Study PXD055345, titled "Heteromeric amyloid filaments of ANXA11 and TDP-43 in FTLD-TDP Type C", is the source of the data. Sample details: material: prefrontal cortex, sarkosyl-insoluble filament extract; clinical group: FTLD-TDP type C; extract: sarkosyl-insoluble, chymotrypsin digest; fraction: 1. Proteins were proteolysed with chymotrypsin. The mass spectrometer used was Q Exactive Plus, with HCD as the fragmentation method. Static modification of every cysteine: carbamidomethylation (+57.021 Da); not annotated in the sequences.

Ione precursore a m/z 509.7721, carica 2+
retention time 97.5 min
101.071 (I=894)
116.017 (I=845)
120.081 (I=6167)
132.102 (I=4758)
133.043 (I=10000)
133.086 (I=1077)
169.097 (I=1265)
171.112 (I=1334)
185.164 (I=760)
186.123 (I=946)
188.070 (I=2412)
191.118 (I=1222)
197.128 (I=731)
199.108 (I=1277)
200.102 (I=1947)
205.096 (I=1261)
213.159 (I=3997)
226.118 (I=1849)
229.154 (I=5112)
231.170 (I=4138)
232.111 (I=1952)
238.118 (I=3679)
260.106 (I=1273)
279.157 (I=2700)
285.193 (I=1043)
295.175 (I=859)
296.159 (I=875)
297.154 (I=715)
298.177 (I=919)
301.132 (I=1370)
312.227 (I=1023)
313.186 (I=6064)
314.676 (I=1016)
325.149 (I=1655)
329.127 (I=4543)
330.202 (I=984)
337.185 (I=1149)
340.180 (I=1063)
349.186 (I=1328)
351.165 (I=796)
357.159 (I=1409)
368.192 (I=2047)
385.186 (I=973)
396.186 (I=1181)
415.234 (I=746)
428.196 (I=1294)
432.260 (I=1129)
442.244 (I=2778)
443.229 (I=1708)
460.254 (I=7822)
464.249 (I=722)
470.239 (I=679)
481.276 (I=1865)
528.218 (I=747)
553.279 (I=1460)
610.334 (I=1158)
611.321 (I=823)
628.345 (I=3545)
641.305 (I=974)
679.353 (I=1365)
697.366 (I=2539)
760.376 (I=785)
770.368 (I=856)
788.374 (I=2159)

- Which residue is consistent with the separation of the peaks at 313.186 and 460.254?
  Gap 147.068: phenylalanine (F), residue mass 147.068.

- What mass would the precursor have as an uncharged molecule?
  A neutral mass of 1017.530 Da follows from (m/z − 1.00728) × 2.

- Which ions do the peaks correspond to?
  y1 +L (132.102), y2 +V (231.170), b2 +QA (200.102), b3 +L (313.186), b4 +F (460.254), b6 +PA (628.345), b7 +C (788.374), y2-H2O (213.159), b3-H2O (295.175), b3-NH3 (296.159), b4-H2O (442.244), b4-NH3 (443.229), b6-H2O (610.334), b6-NH3 (611.321), b7-H2O (770.368), a1 (101.071), a3 (285.193), a4 (432.260), a7 (760.376), internal-PAC (329.127), internal-PACV (428.196), F immonium (120.081), C(cam) immonium (133.043)

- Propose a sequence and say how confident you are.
  1. QALFPACVL [99%]